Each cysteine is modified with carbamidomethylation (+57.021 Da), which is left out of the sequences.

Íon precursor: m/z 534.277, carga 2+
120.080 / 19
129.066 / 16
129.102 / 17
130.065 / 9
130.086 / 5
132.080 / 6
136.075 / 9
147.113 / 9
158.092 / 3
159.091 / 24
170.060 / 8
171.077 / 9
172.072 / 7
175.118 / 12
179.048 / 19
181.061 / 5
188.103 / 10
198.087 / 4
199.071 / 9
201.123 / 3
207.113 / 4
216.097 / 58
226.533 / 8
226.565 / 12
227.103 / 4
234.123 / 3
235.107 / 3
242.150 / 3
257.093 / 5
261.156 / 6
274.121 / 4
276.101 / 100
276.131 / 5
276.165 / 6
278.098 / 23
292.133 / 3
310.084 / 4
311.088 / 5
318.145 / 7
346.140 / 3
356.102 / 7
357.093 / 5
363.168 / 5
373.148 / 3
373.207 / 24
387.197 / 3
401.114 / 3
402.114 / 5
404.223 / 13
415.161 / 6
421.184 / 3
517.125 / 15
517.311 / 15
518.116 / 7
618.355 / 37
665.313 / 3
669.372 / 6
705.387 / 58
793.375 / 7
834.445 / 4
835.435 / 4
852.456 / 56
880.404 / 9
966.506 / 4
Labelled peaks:
175.118 → y1+
276.165 → y2+
404.223 → y3+
517.311 → y4+
618.355 → y5+
705.387 → y6+
852.456 → y7+
966.506 → y8+
216.097 → b2+
363.168 → b3+
158.092 → y1-NH3+
387.197 → y3-NH3+
834.445 → y7-H2O+
835.435 → y7-NH3+
198.087 → b2-H2O+
199.071 → b2-NH3+
346.140 → b3-NH3+
188.103 → a2+
207.113 → int. FS-CO
235.107 → int. FS
242.150 → int. IQ
120.080 → Imm-F
Rank 1: TNFSTIQTR
Match confidence: 99%
Runners-up: -
PTMs: none; Molecular formula: C45H74N14O16; Calculated mass: 1066.5407 Da; Backbone bonds with an ion: 8 of 8; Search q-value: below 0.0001; Taxon: Fervidobacterium pennivorans; Observed mass: 1066.539 Da; Stretches of unproven order: none

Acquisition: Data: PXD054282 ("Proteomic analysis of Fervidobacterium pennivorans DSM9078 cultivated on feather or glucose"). Sample organism: Fervidobacterium pennivorans DSM 9078. Conditions of this sample: strain: DSM 9078; genome: CP003260. Digestion: trypsin. Instrument for these spectra: Orbitrap Exploris 480.